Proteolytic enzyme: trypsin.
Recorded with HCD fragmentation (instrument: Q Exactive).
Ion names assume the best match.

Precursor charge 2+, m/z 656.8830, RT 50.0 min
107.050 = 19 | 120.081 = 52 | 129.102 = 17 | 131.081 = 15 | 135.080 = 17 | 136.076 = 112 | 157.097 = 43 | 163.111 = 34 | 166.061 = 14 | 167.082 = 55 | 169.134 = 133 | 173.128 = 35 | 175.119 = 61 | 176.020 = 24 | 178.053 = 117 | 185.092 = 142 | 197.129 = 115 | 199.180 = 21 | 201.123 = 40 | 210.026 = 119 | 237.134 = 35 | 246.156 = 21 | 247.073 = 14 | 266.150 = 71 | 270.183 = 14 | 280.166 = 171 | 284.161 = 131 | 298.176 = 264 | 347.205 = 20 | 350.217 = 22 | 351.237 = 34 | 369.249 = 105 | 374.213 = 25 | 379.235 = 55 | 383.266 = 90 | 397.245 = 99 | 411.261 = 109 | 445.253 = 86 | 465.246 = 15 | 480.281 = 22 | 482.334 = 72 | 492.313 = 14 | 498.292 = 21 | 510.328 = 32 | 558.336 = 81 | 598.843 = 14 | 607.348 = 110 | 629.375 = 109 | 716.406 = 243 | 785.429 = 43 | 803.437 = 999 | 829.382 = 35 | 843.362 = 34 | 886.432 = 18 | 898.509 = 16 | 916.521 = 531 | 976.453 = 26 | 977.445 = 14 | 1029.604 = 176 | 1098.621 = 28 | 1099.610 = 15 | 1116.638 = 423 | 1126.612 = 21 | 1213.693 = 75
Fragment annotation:
  157.097 PS-CO internal
  167.082 PS-H2O internal
  169.134 a2
  173.128 SL-CO internal
  175.119 y1
  185.092 PS internal
  197.129 b2
  201.123 SL internal
  246.156 y2
  266.150 b3-H2O
  280.166 PSL-H2O internal
  284.161 b3
  298.176 PSL internal
  369.249 a4
  374.213 y3
  379.235 b4-H2O
  397.245 b4
  411.261 PSLI internal
  445.253 y4
  482.334 a5
  492.313 b5-H2O
  498.292 PSLIS internal
  510.328 b5
  558.336 y5
  607.348 y12^2
  629.375 y6
  716.406 y7
  785.429 y8-H2O
  803.437 y8
  898.509 y9-H2O
  916.521 y9
  1029.604 y10
  1098.621 y11-H2O
  1099.610 y11-NH3
  1116.638 y11
  1213.693 y12
ID: VPSLISSAIAQAR
Est. probability: 99%
Also possible: none
Formula: C57H101N17O18
Monoisotopic mass: 1311.7510 Da
Precursor error: +0.3 ppm
Backbone bonds with an ion: 12 of 12
Stretches of unproven order: none